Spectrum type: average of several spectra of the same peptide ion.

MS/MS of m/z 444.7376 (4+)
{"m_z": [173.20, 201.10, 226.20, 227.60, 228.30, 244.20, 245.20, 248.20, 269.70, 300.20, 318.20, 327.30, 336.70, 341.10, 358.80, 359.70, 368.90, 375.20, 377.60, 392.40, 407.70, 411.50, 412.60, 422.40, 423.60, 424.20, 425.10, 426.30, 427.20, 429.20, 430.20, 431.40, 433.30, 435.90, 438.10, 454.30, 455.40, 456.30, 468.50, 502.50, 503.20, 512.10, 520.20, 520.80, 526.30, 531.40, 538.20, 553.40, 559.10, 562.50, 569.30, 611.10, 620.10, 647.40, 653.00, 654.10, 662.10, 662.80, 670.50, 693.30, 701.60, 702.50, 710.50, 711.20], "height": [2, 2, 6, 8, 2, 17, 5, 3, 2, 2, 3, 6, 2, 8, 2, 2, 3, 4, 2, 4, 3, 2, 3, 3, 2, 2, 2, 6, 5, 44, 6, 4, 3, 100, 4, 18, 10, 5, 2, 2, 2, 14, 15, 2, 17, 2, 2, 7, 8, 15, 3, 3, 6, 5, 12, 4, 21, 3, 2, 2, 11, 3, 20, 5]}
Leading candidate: TVHEADTLRPSDPIPK (confidence 99%)
Modifications: none
Formula: C77H126N22O26
Bonds covered: 7 of 15
Protein: INO80 complex subunit 1 (iec1, Q9UTM0)
Position in protein: 129-144
Order not shown by the fragments: T1-V2, H3-A5, T7-S11, P15-K16
Ions assigned: 201.10 is b2, 244.20 is y2, 454.30 is y4, 512.10 is y9^2 or b9^2, 520.20 is b5-H2O or y14-H2O^3, 526.30 is y14^3, 538.20 is b5, 562.50 is y10^2, 569.30 is y5, 662.10 is b12^2, 701.60 is b13-H2O^2, 710.50 is b13^2

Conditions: The biological source of the sample is Schizosaccharomyces pombe. Fragmentation was done with CID. MS2 resolution: low (0.5 m/z tolerance).